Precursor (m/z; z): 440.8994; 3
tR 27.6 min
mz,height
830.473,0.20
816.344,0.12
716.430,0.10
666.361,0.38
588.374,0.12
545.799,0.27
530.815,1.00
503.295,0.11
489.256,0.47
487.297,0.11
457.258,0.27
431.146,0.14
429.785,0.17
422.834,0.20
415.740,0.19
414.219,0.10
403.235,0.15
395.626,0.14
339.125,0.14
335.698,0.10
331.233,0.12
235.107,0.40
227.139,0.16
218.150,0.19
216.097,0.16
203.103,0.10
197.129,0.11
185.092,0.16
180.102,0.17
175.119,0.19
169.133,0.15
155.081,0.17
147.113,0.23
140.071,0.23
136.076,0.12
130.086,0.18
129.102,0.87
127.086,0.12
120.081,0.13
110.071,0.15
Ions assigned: 147.113 = y1, 218.150 = y2, 331.233 = y3, 588.374 = y5, 716.430 = y6, 830.473 = y7, 415.740 = y7^2, 489.256 = y8^2, 545.799 = y9^2, 129.102 = y1-H2O, 130.086 = y1-NH3, 457.258 = y8-CH4SO^2, 203.103 = a2
Ranking:
* ETIM[Oxidation]NQEKLAK	99%
Modified residues: oxidation on M4
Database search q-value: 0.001
Species: Homo sapiens
Measured neutral mass: 1319.676 Da
Order taken from the database: E1-T2, E7-K8

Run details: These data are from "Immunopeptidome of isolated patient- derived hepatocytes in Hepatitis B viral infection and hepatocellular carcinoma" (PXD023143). The biological source of the sample is Homo sapiens. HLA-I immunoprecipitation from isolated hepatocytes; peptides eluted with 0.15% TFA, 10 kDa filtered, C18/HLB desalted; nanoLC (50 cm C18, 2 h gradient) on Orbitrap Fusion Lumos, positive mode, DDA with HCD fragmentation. Experimental condition: extract: HLA-I bound peptides (immunoprecipitation). The analysis was done without digesting the sample with a protease. For these measurements the instrument was Orbitrap Fusion Lumos and fragmentation was done by HCD.